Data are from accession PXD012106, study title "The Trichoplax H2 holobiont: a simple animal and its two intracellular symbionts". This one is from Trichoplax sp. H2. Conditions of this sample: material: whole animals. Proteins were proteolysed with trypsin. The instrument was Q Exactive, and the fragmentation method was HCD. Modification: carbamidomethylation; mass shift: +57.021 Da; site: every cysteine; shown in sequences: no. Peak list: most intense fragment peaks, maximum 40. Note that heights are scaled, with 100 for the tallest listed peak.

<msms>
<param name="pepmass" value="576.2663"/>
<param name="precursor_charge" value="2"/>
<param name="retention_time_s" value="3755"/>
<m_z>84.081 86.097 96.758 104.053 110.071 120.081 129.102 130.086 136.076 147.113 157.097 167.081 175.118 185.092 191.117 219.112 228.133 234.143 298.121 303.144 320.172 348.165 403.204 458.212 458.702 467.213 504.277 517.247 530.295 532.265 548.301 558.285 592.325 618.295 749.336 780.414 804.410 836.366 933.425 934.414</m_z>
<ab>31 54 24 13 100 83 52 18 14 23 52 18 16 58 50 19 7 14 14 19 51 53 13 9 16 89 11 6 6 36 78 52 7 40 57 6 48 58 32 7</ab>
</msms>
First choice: FAPSMTNNNR (confident, 99%)
Modified residues: none; Formula: C47H74N16O16S; Monoisotopic mass: 1150.5189 Da; Bonds covered: 6 of 9; Observed mass: 1150.518 Da; Order taken from the database: F1-A2, S4-M5
Identified fragments: 175.118 (y1), 517.247 (y4), 618.295 (y5), 836.366 (y7), 933.425 (y8), 467.213 (y8++), 219.112 (b2), 749.336 (b7), 458.212 (y8-H2O++), 458.702 (y8-NH3++), 191.117 (a2), 104.053 (imm(M)), 120.081 (imm(F))